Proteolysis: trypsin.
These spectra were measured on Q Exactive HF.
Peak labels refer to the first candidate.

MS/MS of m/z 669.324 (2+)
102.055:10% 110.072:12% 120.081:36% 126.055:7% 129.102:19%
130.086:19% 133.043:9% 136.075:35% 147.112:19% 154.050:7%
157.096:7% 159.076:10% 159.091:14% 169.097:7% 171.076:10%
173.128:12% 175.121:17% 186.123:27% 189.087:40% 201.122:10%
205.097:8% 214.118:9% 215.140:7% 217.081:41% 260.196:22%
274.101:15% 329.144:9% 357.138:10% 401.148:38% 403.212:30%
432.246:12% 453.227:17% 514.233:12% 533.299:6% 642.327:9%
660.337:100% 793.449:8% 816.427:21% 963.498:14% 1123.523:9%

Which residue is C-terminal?
K, lysine.

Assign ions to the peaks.
147.112 (y1) | 260.196 (y2) | 432.246 (y4) | 660.337 (y6) | 816.427 (y8) | 963.498 (y9) | 217.081 (b2) | 274.101 (b3) | 129.102 (y1-H2O) | 130.086 (y1-NH3) | 642.327 (y6-H2O) | 357.138 (b4-H2O) | 189.087 (a2) | 157.096 (internal GV) | 159.076 (internal GT) | 205.097 (internal FG) | 401.148 (internal PMGD) | 514.233 (internal PMGDL) | 102.055 (Imm-E) | 120.081 (Imm-F)

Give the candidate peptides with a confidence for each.
SEGTFGVPMGDLK
Match probability: 0.99

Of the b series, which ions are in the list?
b2 and b3.

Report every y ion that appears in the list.
y1, y2, y4, y6, y8 and y9.